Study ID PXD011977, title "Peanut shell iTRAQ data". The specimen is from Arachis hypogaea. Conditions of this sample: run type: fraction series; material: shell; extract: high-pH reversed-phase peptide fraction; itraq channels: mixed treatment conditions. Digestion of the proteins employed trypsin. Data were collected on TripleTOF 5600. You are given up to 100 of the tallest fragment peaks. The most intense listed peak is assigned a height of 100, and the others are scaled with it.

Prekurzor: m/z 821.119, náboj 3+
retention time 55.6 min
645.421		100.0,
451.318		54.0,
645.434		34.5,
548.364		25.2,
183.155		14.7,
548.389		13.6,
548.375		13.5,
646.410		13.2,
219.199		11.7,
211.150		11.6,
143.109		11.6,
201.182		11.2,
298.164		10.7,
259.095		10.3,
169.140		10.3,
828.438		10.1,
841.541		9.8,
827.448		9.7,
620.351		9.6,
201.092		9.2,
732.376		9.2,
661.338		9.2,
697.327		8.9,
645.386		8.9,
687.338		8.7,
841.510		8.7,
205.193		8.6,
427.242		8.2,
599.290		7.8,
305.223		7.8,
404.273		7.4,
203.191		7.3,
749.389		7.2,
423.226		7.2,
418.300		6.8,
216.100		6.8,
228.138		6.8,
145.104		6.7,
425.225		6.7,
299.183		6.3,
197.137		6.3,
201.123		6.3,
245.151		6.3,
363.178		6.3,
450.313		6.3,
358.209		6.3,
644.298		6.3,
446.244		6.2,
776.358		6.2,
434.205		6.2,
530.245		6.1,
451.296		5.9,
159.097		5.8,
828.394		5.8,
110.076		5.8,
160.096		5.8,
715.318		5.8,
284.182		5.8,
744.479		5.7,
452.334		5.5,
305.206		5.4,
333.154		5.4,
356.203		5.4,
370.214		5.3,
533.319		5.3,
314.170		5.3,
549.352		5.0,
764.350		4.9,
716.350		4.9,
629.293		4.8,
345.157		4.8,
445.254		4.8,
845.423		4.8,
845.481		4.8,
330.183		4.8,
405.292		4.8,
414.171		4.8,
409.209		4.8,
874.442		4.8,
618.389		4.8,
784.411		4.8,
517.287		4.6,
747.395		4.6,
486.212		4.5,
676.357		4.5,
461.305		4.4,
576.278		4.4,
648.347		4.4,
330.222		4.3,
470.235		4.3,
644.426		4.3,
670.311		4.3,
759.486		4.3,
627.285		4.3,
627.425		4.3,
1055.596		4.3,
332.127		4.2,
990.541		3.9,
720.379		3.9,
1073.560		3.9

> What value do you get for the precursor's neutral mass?
Take the m/z, subtract 1.00728, multiply what remains by 3, and you get 2460.335 Da.

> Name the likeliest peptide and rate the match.
NTFANLALPLFSMAEPVPPK(+304.21), probability 99%

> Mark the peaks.
m/z 451.318: y1 +K(+304.21)
m/z 548.375: y2 +P
m/z 645.421: y3 +P
m/z 744.479: y4 +V
m/z 841.541: y5 +P
m/z 216.100: b2 +NT
m/z 434.205: b4 +FA
m/z 661.338: b6 +NL
m/z 732.376: b7 +A
m/z 1055.596: b10 +LPL
m/z 345.157: b3-18
m/z 530.245: b5-18
m/z 644.298: b6-17
m/z 827.448: b8-18
m/z 828.438: b8-17
m/z 332.127: internal MAE
m/z 370.214: internal ANLA
m/z 423.226: internal EPVP
m/z 446.244: internal FANL

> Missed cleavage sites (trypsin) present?
None were missed.

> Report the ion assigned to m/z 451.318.
m/z 451.318 represents y1, namely the last residue (K), charge 1+.